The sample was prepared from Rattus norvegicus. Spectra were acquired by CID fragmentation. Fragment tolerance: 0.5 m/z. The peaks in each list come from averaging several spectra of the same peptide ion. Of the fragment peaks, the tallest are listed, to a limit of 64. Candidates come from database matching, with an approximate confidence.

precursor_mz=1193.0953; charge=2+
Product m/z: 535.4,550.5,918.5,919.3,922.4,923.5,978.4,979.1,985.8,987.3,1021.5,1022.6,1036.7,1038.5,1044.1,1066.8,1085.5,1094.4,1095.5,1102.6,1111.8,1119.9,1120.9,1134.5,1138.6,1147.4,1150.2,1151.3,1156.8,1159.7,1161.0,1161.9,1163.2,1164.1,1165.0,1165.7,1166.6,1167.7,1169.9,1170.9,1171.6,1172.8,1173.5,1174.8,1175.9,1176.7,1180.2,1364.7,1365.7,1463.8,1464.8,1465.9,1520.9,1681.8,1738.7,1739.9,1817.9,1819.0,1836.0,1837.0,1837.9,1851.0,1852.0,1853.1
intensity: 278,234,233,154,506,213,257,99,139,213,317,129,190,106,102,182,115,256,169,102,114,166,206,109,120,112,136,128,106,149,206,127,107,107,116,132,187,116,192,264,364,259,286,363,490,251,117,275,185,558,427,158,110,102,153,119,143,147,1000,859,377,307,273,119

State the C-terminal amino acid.
That is lysine (K).

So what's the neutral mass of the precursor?
2384.176 Da, obtained as 2 × (m/z − 1.00728).

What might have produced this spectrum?
1) VVTIHPGGFQTNIVGSQDSWDK: high

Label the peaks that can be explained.
y17	1836.0
y17 13C	1837.0
b14	1463.8
y8	922.4
b14 13C	1464.8
y9	1021.5
b18	1851.0
y4	535.4
b13	1364.7
b18 13C	1852.0
y20^2+	1094.4
b5	550.5
y17^2+	918.5
y8 13C	923.5
y18^2+	987.3
b10	1036.7
b13 13C	1365.7
y16	1738.7
y17-18 13C	1819.0
y17-18	1817.9
y9 13C	1022.6
b15	1520.9
y10	1134.5
y15	1681.8

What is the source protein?
Estradiol 17-beta-dehydrogenase 2 (Hsd17b2, Q62730), residues 258 to 279.

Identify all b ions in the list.
b5, b10, b13, b14, b15 and b18.

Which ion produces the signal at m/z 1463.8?
The ion b14 accounts for m/z 1463.8: the first 14 residues (VVTIHPGGFQTNIV), charge 1+.

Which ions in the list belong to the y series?
y4, y8, y9, y10, y15, y16, y17, y18 and y20.